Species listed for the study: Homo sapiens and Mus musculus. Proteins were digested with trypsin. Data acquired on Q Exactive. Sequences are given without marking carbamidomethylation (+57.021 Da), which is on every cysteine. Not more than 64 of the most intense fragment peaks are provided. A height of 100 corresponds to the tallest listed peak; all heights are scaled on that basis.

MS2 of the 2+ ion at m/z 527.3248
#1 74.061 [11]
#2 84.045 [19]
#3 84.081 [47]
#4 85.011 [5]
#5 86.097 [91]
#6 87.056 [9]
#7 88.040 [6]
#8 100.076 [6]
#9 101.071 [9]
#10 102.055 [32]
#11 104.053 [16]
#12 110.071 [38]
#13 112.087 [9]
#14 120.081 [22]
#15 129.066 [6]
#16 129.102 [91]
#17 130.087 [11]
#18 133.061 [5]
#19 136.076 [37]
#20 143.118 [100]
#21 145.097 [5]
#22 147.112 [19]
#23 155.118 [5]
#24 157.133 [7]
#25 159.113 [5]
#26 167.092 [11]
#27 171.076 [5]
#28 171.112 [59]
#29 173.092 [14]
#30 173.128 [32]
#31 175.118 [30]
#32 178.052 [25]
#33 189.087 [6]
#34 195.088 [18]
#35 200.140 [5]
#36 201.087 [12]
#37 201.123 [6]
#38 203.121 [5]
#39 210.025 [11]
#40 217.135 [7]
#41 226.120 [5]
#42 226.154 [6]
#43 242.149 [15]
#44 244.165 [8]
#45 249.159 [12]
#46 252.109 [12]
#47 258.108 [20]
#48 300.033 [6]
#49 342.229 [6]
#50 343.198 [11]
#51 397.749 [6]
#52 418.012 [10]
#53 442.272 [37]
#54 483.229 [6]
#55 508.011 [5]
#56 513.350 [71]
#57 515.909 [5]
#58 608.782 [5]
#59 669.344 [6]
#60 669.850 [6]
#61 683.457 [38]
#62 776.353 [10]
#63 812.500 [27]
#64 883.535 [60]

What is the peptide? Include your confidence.
AVAEGIPKLR (confidence 0.99)

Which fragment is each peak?
175.118 [y1], 513.350 [y4], 683.457 [y6], 342.229 [y6++], 812.500 [y7], 883.535 [y8], 442.272 [y8++], 171.112 [b2], 242.149 [b3], 397.749 [y7-H2O++], 143.118 [a2], 173.092 [int AE-CO], 201.087 [int AE], 226.154 [int PK], 258.108 [int AEG], 84.045 [immonium E-H2O], 84.081 [immonium K-NH3], 86.097 [immonium L/I], 102.055 [immonium E], 112.087 [immonium R-NH3]

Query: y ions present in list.
y1, y4, y6, y7 and y8.

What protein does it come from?
Methylmalonyl-CoA mutase, mitochondrial (MMUT, P22033, Homo sapiens), residues 458 to 467; number of other genes with the same peptide: 1.

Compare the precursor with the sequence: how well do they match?
The calculated m/z is 527.3244, so the error is +0.8 ppm.

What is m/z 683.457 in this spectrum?
m/z 683.457, ion y6, the last 6 residues (GIPKLR), charge 1+.